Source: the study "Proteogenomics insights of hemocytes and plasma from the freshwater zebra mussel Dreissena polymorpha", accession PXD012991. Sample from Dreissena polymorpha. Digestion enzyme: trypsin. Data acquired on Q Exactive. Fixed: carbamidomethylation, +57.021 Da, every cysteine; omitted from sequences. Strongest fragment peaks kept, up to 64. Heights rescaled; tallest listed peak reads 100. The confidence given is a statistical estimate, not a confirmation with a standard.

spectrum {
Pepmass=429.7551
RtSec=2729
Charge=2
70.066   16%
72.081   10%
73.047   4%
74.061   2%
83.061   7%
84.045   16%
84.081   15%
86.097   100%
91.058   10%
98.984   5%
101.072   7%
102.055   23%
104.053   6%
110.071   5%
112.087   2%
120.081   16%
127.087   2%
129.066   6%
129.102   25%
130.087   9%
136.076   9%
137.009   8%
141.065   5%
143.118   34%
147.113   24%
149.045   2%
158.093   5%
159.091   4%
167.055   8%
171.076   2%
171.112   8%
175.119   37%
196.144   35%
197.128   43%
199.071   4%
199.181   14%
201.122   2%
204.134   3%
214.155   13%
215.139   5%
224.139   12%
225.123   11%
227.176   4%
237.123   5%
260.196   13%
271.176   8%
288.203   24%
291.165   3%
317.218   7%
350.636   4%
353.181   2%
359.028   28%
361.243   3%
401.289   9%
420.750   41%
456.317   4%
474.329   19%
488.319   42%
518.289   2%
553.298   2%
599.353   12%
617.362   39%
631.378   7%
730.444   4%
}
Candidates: {"QLESLIR": "90%"}
PTMs: none
Mass error: -1.7 ppm
Precursor neutral mass: 857.496 Da
Ions assigned:
immonium E-H2O 84.05
immonium L/I 86.10
a1 101.07
immonium E 102.06
immonium R-NH3 112.09
y1-NH3 158.09
y1 175.12
int(LI-CO) 199.18
int(SL) 201.12
a2 214.16
b2-H2O 224.14
b2-NH3 225.12
int(LI) 227.18
y2-NH3 271.18
y2 288.20
b3-H2O 353.18
y3 401.29
parent-H2O(2+) 420.75
y4 488.32
b5-H2O 553.30
y5-H2O 599.35
y5 617.36
y6 730.44